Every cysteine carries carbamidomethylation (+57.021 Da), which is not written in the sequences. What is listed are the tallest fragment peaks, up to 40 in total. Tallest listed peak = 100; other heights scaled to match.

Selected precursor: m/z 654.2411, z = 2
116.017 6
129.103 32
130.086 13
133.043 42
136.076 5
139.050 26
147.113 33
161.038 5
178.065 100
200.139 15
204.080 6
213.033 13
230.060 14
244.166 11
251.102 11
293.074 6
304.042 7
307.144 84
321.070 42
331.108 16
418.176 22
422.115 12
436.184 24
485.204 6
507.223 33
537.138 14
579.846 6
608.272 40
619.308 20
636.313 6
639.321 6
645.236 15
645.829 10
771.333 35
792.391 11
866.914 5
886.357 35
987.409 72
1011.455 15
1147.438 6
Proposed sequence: CCTDYTAECK (confidence 99%)
Modified residues: only the fixed ones | Formula: C50H78N14O21S3 | Calculated mass: 1306.4628 Da | Precursor error: +3.7 ppm | Matched intensity: 65% | Protein's organism: Homo sapiens | Measured neutral mass: 1306.468 Da | Order not shown by the fragments: none
Fragment ions:
116.017 6 unknown
129.103 32 y1-H2O
130.086 13 y1-NH3
133.043 42 a1
136.076 5 immonium Y
139.050 26 unknown
147.113 33 y1
161.038 5 unknown
178.065 100 unknown
200.139 15 unknown
204.080 6 unknown
213.033 13 unknown
230.060 14 unknown
244.166 11 unknown
251.102 11 unknown
293.074 6 a2
304.042 7 unknown
307.144 84 y2
321.070 42 b2
331.108 16 unknown
418.176 22 y3-H2O
422.115 12 b3
436.184 24 y3
485.204 6 y8-H2O++
507.223 33 y4
537.138 14 b4
579.846 6 unknown
608.272 40 y5
619.308 20 unknown
636.313 6 unknown
639.321 6 unknown
645.236 15 precursor-H2O++
645.829 10 unknown
771.333 35 y6
792.391 11 unknown
866.914 5 unknown
886.357 35 y7
987.409 72 y8
1011.455 15 unknown
1147.438 6 y9

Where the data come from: Species: Homo sapiens. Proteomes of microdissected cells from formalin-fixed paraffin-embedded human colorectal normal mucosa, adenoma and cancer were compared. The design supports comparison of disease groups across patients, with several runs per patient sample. Conditions of this sample: material: colorectal tissue, microdissected cells (FFPE); clinical group: cancer. The data were collected using HCD fragmentation.